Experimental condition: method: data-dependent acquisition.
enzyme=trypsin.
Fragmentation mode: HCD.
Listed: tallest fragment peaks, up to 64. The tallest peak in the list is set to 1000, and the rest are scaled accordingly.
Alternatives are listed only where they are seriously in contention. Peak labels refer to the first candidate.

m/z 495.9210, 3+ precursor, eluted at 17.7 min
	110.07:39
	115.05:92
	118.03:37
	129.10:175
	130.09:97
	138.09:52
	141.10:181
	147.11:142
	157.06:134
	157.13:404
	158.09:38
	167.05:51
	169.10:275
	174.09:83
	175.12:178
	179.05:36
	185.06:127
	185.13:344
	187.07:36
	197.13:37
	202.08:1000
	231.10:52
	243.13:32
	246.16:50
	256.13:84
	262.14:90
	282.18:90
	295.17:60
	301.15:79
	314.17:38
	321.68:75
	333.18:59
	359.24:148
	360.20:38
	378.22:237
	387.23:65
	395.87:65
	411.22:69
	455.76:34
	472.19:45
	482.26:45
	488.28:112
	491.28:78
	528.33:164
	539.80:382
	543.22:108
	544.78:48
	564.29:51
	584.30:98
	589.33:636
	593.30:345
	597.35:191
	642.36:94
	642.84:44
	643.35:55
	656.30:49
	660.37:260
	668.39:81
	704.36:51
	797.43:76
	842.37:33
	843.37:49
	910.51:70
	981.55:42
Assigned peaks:
175.12,y1
704.36,y5
544.78,y9 2+
593.30,y10 2+
395.87,y10 3+
642.84,y11 2+
202.08,b2
301.15,b3
158.09,y1-NH3
584.30,y10-H2O 2+
185.06,b2-NH3
174.09,a2
282.18,internal-PAL
314.17,internal-ALE
411.22,internal-PALE
482.26,internal-PALEA
ID: SNVPALEAC(cam)P(ox)QKR (20%); alternatively SNVP(ox)ALEAC(cam)PQKR (10%)